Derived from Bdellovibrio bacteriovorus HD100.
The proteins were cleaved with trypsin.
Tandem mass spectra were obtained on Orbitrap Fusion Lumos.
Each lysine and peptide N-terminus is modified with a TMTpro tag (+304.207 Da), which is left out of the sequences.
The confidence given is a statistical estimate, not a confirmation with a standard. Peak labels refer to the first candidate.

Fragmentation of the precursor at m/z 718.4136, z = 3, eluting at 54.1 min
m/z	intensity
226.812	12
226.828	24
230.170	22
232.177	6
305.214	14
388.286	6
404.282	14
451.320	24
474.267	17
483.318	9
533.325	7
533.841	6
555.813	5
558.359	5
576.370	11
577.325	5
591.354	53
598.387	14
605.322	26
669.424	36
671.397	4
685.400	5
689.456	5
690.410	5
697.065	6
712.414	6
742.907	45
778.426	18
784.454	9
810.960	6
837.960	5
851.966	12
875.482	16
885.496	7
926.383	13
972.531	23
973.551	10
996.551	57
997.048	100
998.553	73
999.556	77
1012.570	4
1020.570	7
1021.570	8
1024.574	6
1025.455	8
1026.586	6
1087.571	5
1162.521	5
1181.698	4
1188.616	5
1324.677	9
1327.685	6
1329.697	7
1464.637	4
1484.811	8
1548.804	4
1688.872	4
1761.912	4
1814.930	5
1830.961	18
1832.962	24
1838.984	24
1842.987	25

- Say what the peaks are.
  y1 +K 451.32
y2 +F 598.39
y3 +A 669.42
y4 +D 784.45
y5 +T 885.50
y6 +S 972.53
y7 +D 1087.57
y8 +T 1188.62
y9^2 +K 810.96
y10^2 +E 875.48
b1 +V 404.28
b2 +E 533.33
b3^2 +K 483.32
b4^2 +T 533.84
b5 +D 1181.70
b5^2 591.35
b7^2 +ST 685.40
b8 +D 1484.81
b8^2 742.91
b9^2 +A 778.43
b10^2 +F 851.97
precursor-H2O^3 712.41
whole tag 305.21

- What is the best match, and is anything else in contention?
  VEKTDSTDAFK
ID confidence: 0.99

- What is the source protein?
  Large ribosomal subunit assembly factor BipA (typA, Q6MRF0), residues 349 to 359.

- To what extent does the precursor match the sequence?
  The computed m/z is 718.4139; the error is therefore -0.4 ppm.